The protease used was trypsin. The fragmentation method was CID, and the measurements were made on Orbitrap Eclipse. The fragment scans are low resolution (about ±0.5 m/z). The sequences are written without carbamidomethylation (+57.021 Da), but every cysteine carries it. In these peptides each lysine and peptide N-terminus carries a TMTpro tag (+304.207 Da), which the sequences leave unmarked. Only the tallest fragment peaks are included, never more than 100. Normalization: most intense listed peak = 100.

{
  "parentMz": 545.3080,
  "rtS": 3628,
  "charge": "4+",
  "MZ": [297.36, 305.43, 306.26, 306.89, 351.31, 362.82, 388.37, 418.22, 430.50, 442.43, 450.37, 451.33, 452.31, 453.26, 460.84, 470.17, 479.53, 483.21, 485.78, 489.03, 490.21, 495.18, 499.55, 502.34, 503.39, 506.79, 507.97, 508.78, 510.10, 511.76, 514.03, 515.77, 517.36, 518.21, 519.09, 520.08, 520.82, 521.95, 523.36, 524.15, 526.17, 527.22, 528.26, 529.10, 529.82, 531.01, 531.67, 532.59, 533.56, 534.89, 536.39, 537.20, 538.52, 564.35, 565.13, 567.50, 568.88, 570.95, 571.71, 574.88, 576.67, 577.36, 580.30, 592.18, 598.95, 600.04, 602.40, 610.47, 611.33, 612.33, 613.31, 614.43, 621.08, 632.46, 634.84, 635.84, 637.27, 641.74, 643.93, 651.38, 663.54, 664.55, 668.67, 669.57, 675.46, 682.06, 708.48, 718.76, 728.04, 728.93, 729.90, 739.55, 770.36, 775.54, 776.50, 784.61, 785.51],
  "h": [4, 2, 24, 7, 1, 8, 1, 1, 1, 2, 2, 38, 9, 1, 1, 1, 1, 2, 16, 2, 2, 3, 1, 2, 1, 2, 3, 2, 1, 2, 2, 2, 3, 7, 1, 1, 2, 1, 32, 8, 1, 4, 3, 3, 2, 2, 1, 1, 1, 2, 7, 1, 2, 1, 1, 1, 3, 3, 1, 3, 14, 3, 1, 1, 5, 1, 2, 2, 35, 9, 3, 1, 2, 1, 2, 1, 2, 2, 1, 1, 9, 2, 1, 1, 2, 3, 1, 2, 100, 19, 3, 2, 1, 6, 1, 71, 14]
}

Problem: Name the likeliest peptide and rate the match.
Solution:
* AIIVDGHSVEELCK (98%)

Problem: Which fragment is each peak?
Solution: 306.26: y2++, 451.33: y1, 452.31: y1 isotope, 598.95: b9++, 602.40: b3, 611.33: y2, 612.33: y2 isotope, 663.54: b10++, 728.04: b11++, 784.61: b12++

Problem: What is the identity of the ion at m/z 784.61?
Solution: That peak, m/z 784.61, is b12++: the first 12 residues (AIIVDGHSVEEL), charge 2+.

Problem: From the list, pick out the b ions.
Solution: b3, b9, b10, b11 and b12.